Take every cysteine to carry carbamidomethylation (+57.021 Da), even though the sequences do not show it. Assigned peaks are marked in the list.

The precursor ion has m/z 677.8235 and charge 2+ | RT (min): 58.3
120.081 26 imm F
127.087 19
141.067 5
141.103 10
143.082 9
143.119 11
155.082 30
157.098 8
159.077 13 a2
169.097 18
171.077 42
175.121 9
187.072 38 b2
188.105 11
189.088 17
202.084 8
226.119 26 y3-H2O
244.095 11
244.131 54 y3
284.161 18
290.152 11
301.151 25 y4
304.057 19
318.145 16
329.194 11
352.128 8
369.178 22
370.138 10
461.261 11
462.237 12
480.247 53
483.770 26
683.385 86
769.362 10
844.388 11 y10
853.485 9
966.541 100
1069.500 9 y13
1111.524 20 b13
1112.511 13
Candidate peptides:
1) GEVGPAGPNGFAGPAG, probability 0.90
PTMs: none
Share of listed intensity explained: 26%
Bond coverage: 5 of 15
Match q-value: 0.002
From protein: Collagen alpha-2(I) chain (Col1a2, Q01149)
Precursor neutral mass: 1353.632 Da
Residues whose order the peaks leave open: G1-E2, G4-A6, G7-A12, P14-G16

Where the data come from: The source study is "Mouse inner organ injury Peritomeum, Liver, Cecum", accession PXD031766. The biological source of the sample is Mus musculus. Sample details: strain: C57BL/6J; genotype: wild type; material: peritoneum; site: original labeled patch; treatment: surface matrix labeling with NHS-biotin and distant injury; time: 24 hours post injury; extract: streptavidin pulldown of biotin-labeled matrix. Proteins were proteolysed with trypsin. MS2 spectra: HCD, acquired on Q Exactive HF.